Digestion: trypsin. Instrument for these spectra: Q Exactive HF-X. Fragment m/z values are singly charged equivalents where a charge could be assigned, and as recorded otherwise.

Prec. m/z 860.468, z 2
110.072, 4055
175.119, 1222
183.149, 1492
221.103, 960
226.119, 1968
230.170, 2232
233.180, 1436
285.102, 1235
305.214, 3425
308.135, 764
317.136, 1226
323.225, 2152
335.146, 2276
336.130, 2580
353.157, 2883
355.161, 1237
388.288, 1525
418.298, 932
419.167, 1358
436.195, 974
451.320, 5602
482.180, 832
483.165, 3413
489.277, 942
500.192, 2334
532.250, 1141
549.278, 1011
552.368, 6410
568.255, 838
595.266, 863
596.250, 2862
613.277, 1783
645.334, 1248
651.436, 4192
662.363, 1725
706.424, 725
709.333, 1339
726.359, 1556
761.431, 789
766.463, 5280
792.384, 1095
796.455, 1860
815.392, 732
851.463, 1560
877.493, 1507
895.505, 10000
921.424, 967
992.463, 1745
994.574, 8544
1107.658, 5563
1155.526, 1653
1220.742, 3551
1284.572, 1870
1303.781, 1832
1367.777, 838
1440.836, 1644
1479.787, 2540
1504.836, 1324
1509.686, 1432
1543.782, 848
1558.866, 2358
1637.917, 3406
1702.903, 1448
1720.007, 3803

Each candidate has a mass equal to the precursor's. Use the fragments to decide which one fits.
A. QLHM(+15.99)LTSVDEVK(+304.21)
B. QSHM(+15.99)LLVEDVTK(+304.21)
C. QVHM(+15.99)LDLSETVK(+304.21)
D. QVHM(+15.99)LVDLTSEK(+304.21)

QSHM(+15.99)LLVEDVTK(+304.21), choice B. Matching b and y ions: 1 for A, 14 for B, 2 for C and 1 for D.

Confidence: confident, 99%
Marked peaks:
imm(H) 110.072
int HM(+15.99) 285.102
tag ion 305.214
b3-H2O 335.146
b3-NH3 336.130
b3 353.157
b4-CH4SO 436.195
y1 451.320
b4-H2O 482.180
b4-NH3 483.165
y6-NH3²⁺ 489.277
b4 500.192
b5-CH4SO 549.278
y2 552.368
b5-H2O 595.266
b5-NH3 596.250
b5 613.277
y3 651.436
b6-CH4SO 662.363
b6-NH3 709.333
b6 726.359
b7-CH4SO 761.431
y4 766.463
precursor-H2O²⁺ 851.463
y5-H2O 877.493
y5 895.505
y6 994.574
y7 1107.658
y8 1220.742
y9-CH4SO 1303.781
y9 1367.777
y10-CH4SO 1440.836
y10 1504.836